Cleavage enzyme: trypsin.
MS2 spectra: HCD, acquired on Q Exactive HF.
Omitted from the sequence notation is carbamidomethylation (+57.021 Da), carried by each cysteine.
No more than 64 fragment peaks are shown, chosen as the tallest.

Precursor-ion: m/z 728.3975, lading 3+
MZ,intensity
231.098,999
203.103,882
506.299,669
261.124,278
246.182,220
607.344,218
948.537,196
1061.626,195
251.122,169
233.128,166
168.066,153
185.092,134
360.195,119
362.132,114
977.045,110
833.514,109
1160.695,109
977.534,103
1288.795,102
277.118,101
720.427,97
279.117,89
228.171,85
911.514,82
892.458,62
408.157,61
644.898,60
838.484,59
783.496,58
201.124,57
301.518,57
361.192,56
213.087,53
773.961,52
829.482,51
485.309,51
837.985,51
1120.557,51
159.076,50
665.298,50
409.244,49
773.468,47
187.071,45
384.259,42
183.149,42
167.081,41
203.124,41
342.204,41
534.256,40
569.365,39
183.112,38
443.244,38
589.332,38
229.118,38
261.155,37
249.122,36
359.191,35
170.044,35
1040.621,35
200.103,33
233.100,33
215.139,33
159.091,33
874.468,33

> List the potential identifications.
* TEMFETGVKVIDLLTPYVK	high, 99%

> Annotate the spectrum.
246.182 is y2, 409.244 is y3, 506.299 is y4, 607.344 is y5, 720.427 is y6, 833.514 is y7, 948.537 is y8, 1061.626 is y9, 1160.695 is y10, 1288.795 is y11, 644.898 is y11(2+), 773.468 is y14(2+), 837.985 is y15(2+), 911.514 is y16(2+), 977.045 is y17(2+), 231.098 is b2, 228.171 is y2-18, 589.332 is y5-18, 829.482 is y15-17(2+), 213.087 is b2-18, 203.103 is a2, 159.076 is int(TG), 201.124 is int(ID-28), 215.139 is int(LT), 229.118 is int(ID), 233.128 is int(PY-28), 249.122 is int(FE-28), 251.122 is int(MF-28), 261.124 is int(PY), 277.118 is int(FE), 279.117 is int(MF), 342.204 is int(IDL), 384.259 is int(GVKV), 408.157 is int(EMF), 838.484 is y15(2+) 13C

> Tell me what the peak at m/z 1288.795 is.
Peak m/z 1288.795 -> y11: the last 11 residues (KVIDLLTPYVK), charge 1+.

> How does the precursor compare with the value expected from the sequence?
m/z calculated: 728.3938. Resulting error: +5.1 ppm.

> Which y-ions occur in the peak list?
y2, y3, y4, y5, y6, y7, y8, y9, y10, y11, y14, y15, y16 and y17.